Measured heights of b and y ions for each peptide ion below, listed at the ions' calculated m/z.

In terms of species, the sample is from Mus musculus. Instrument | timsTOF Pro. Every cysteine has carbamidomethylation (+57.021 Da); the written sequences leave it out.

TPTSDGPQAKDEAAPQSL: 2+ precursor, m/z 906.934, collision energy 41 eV
300.1554 395 (b3)
347.1925 337 (y3)
387.1874 518 (b4)
444.2453 1000 (y4)
502.2144 308 (b5)
515.2824 360 (y5)
559.2358 582 (b6)
586.3195 308 (y6)
715.3621 215 (y7)
784.3472 186 (b8)
830.3890 430 (y8)
855.3843 360 (b9)
958.4840 180 (y9)
983.4792 244 (b10)
1029.5211 215 (y10)
1098.5062 227 (b11)

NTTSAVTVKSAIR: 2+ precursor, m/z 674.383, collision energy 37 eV
317.1456 263 (b3)
359.2401 251 (y3)
404.1776 292 (b4)
446.2722 287 (y4)
475.2147 304 (b5)
574.2831 239 (b6)
574.3671 486 (y5)
673.4355 510 (y6)
675.3308 162 (b7)
774.3992 292 (b8)
774.4832 1000 (y7)
873.5516 344 (y8)
944.5887 461 (y9)
989.5262 146 (b10)
1031.6207 518 (y10)
1060.5634 206 (b11)

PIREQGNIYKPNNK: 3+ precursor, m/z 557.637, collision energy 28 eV
341.1876 325 (b6++)
382.2085 434 (y6++)
398.2090 440 (b7++)
438.7505 410 (y7++)
454.7511 374 (b8++)
472.2514 1000 (y4)
496.2878 169 (b4)
536.2827 626 (b9++)
600.3302 289 (b10++)
600.3464 217 (y5)
624.3464 265 (b5)
648.8566 120 (b11++)
681.3679 566 (b6)
705.8781 319 (b12++)
730.8839 301 (y12++)
762.8995 349 (b13++)
763.4097 307 (y6)
795.4108 512 (b7)
876.4938 193 (y7)
908.4948 307 (b8)
990.5367 54 (y8)
1047.5582 464 (y9)
1071.5582 199 (b9)

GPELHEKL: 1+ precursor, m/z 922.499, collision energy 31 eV
526.2984 970 (y4)
534.2671 672 (b5)
639.3824 776 (y5)
663.3097 985 (b6)
768.4250 746 (y6)
791.4046 299 (b7)
865.4778 1000 (y7)

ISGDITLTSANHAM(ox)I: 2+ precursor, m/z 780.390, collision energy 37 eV
373.1718 973 (b4)
601.2762 787 (y5)
672.3134 293 (y6)
700.3876 667 (b7)
759.3454 600 (y7)
801.4352 120 (b8)
860.3931 1000 (y8)
1074.5248 427 (y10)

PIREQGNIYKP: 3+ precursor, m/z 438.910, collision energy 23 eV
341.1876 266 (b6++)
398.2090 527 (b7++)
407.2289 95 (y3)
454.7511 365 (b8++)
520.3130 230 (y4)
536.2827 297 (b9++)
552.7935 248 (y9++)
600.3302 261 (b10++)
609.3355 653 (y10++)
624.3464 293 (b5)
634.3559 203 (y5)
681.3679 302 (b6)
691.3774 104 (y6)
795.4108 852 (b7)
908.4948 1000 (b8)
1071.5582 482 (b9)

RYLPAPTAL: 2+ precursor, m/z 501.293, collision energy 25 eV
304.1867 43 (y3)
320.1717 104 (b2)
401.2395 242 (y4)
433.2558 299 (b3)
472.2766 31 (y5)
530.3085 62 (b4)
569.3293 116 (y6)
601.3456 1000 (b5)
682.4134 11 (y7)
698.3984 45 (b6)
799.4461 407 (b7)
870.4832 264 (b8)

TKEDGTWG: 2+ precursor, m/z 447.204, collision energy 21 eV
420.1878 625 (y4)
474.2195 568 (b4)
531.2409 466 (b5)
535.2147 659 (y5)
632.2886 1000 (b6)
664.2573 614 (y6)
792.3522 295 (y7)
818.3679 761 (b7)

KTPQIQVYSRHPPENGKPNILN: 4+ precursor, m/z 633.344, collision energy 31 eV
455.2613 555 (b4)
548.2933 1000 (y10++)
568.3453 252 (b5)
570.3246 420 (y5)
596.8196 529 (y11++)
601.3380 538 (b10++)
669.8675 773 (b11++)
696.4039 219 (b6)
718.3939 588 (b12++)
755.4410 185 (y7)
795.4723 311 (b7)
831.4415 302 (b14++)
868.4474 529 (y15++)
869.4839 697 (y8)
917.9816 580 (y16++)
981.0212 479 (b17++)
982.0109 76 (y17++)
1029.5476 344 (b18++)
1095.5793 462 (y10)

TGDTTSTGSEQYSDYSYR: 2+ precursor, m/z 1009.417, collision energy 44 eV
338.1823 697 (y2)
375.1510 641 (b4)
425.2143 573 (y3)
476.1987 236 (b5)
563.2308 247 (b6)
664.2784 1000 (b7)
703.3046 551 (y5)
721.2999 730 (b8)
790.3366 506 (y6)
808.3319 517 (b9)
937.3745 281 (b10)
953.4000 427 (y7)
1065.4331 202 (b11)
1081.4585 517 (y8)

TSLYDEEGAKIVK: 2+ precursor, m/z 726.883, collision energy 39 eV
487.3603 1000 (y4)
558.3973 164 (y5)
580.2613 448 (b5)
615.4188 561 (y6)
744.4614 422 (y7)
838.3465 371 (b7)
873.5040 302 (y8)
895.3680 181 (b8)
966.4051 405 (b9)
988.5309 190 (y9)
1094.5000 112 (b10)

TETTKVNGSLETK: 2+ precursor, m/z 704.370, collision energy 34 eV
332.1452 1000 (b3)
561.2878 515 (b5)
577.3192 327 (y5)
634.3406 218 (y6)
660.3563 852 (b6)
748.3835 574 (y7)
774.3992 406 (b7)
847.4520 515 (y8)
975.5469 436 (y9)
1031.5367 89 (b10)
1076.5946 297 (y10)

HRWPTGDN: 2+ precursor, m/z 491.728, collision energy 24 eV
406.1569 793 (y4)
480.2466 1000 (b3)
503.2096 336 (y5)
577.2994 190 (b4)
678.3470 302 (b5)
689.2889 664 (y6)
735.3685 362 (b6)
845.3900 414 (y7)
850.3954 267 (b7)

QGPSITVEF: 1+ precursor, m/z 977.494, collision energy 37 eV
295.1288 891 (y2)
483.2562 767 (b5)
495.2449 370 (y4)
584.3038 959 (b6)
608.3290 274 (y5)
683.3723 1000 (b7)
792.4138 753 (y7)
812.4149 329 (b8)